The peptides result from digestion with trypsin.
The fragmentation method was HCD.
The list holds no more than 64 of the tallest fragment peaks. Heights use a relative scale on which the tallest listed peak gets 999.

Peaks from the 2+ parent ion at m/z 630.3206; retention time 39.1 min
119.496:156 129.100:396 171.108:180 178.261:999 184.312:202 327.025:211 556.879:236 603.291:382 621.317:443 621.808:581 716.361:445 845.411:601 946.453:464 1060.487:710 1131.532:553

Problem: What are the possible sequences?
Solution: KANTEINAENR, probability 99%

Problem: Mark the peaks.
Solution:
m/z 603.291: y5
m/z 621.317: prec-H2O++
m/z 621.808: prec-NH3++
m/z 716.361: y6
m/z 845.411: y7
m/z 946.453: y8
m/z 1060.487: y9
m/z 1131.532: y10

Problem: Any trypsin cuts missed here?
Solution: Yes: after K1 (1 in all).